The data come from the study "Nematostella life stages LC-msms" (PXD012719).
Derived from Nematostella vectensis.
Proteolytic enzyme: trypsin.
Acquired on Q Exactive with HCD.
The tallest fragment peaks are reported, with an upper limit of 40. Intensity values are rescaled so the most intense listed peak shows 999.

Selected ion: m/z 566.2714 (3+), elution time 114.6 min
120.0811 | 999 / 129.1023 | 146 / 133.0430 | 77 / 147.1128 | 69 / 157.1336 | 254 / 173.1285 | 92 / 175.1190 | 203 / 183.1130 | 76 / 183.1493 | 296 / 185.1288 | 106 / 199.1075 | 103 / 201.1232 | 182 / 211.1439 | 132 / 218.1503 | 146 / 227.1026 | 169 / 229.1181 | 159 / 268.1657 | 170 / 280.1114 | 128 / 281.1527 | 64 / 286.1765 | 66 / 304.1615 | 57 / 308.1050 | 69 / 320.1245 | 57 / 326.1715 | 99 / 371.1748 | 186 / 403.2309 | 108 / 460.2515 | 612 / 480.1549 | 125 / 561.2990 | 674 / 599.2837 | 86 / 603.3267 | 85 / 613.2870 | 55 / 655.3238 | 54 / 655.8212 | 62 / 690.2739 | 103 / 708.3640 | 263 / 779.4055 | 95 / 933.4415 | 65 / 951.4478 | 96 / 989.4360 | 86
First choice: IDPIC(+57.02)FGDAFTGVER (prob. 99%)
PTMs: carbamidomethylation on C5 | Chemical formula: C75H113N19O24S | Cleavages seen: 11 of 14 | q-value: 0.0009 | Protein match: Vitellogenin (NEMVEDRAFT_v1g205229, A7S177) | Location: 1064-1078 | Species: Nematostella vectensis | Specificity: one end was not made by the enzyme | Residues whose order the peaks leave open: I1-D2, I4-C5, G7-D8
Matched peaks:
Imm-F: 120.0811
y5: 561.2990
y4: 460.2515
int(PI-CO): 183.1493
y6: 708.3640
y1: 175.1190
int(PIC(+57.02)): 371.1748
a2: 201.1232
b2: 229.1181
int(PI): 211.1439
int(C(+57.02)F-CO): 280.1114
int(C(+57.02)FGD): 480.1549
y3: 403.2309
b3: 326.1715
y9: 951.4478
y7: 779.4055
b5: 599.2837
b9: 989.4360
Imm-C(cam): 133.0430
int(C(+57.02)F): 308.1050
y9-H2O: 933.4415
y5²⁺: 281.1527
y2: 304.1615
int(FGD): 320.1245